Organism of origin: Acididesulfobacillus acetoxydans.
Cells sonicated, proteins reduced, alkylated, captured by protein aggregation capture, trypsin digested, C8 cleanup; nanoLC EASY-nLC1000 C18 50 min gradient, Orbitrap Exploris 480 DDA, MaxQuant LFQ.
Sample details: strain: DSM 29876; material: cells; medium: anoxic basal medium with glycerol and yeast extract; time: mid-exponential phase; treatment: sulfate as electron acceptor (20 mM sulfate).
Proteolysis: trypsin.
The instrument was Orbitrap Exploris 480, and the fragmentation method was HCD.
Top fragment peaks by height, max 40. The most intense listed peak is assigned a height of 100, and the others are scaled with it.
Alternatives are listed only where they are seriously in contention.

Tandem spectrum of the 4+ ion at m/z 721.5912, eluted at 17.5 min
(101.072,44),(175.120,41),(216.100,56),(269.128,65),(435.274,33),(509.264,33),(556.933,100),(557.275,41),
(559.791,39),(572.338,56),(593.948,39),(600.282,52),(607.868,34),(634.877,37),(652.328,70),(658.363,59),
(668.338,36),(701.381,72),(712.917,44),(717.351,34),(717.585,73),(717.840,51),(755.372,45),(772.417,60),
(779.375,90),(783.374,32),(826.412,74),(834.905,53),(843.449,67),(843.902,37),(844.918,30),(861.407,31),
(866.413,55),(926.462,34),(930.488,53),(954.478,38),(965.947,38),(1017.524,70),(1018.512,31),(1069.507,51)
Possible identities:
#1 AGSAPKDQAQDQETH(ox)GGATSSAAEHFLR: 70%
#2 anything else: 30%
Neutral mass: 2882.336 Da
Fragment ions: 101.072 = a2, 175.120 = y1, 216.100 = b3, 269.128 = b4-H2O, 435.274 = y3, 509.264 = y9++, 559.791 = y10++, 572.338 = y4, 652.328 = y13++, 668.338 = int PKDQAQ, 701.381 = y5, 755.372 = b8, 772.417 = y6, 779.375 = y15++, 826.412 = b9, 834.905 = y16-H2O++, 843.449 = y7, 843.902 = y16++, 866.413 = y24+++, 930.488 = y8, 954.478 = b10, 1017.524 = y9, 1069.507 = b11